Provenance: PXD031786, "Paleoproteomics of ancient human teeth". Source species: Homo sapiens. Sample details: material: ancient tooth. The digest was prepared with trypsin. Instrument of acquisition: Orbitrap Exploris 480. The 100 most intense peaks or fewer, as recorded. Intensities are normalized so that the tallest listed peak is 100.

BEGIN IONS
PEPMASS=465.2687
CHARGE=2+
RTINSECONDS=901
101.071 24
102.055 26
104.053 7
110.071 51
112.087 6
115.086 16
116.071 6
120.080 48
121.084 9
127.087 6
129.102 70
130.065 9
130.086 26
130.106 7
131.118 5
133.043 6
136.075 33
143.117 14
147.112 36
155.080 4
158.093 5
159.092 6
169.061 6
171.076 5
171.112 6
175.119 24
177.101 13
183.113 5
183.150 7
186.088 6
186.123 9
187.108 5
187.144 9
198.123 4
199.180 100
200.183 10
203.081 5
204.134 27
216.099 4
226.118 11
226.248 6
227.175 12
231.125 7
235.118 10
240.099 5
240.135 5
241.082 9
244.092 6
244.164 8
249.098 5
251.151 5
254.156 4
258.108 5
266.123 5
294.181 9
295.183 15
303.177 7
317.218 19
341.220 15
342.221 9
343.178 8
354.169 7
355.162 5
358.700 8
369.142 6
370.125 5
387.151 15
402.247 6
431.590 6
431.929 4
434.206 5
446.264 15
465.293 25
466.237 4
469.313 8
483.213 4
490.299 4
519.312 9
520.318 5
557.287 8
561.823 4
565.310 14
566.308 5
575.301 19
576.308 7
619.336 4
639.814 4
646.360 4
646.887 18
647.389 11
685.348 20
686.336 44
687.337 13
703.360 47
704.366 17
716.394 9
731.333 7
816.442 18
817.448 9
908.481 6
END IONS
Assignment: LIQEELGK
Match confidence: secure
Cleavages seen: 7 of 7 | Protein: Collagen alpha-1(XXII) chain (COL22A1, Q8NFW1) | Measured neutral mass: 928.523 Da
Annotation:
147.112: y1
204.134: y2
317.218: y3
446.264: y4
575.301: y5
703.360: y6
816.442: y7
227.175: b2
129.102: y1-H2O
130.086: y1-NH3
186.123: y2-H2O
187.108: y2-NH3
557.287: y5-H2O
685.348: y6-H2O
686.336: y6-NH3
343.178: y6-H2O^2
199.180: a2
369.142: internal QEE-H2O
387.151: internal QEE
101.071: immonium Q
102.055: immonium E
130.106: y1-H2O 13C
200.183: a2 13C
576.308: y5 13C
687.337: y6-NH3 13C
704.366: y6 13C
817.448: y7 13C